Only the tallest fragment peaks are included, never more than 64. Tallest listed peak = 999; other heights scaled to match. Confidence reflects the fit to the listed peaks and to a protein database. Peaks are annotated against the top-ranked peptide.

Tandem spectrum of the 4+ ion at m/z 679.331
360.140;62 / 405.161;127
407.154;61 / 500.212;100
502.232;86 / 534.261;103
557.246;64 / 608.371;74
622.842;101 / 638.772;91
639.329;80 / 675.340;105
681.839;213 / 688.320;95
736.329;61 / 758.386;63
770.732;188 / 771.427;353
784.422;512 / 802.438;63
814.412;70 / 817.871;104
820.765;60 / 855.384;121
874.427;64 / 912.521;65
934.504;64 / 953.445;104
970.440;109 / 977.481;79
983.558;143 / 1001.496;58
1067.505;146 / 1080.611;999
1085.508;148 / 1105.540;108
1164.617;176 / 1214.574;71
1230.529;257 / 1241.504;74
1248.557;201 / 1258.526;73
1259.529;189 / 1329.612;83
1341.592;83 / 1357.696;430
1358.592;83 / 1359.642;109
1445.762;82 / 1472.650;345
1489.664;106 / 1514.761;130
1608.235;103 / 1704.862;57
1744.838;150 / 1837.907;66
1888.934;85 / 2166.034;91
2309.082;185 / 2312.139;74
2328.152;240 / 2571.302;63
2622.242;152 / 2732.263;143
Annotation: 784.422 -> y6, 912.521 -> y7 +K, 983.558 -> y8 +A, 1080.611 -> y9 +P, 1357.696 -> y11 +NY, 802.438 -> y13^2+ +FV, 2571.302 -> y22, 1258.526 -> b11, 736.329 -> b13^2+ +VN, 817.871 -> b14^2+ +Y, 1241.504 -> b11-17, 360.140 -> a3
Ranked matches:
1. C(+39.99)PFPSRPDNGFVNYPAKPTLYYK	very weak

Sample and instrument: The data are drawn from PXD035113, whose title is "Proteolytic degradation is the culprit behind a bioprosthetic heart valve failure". Derived from Homo sapiens. Peptides were generated by digestion with trypsin. Mass spectrometer used: maXis.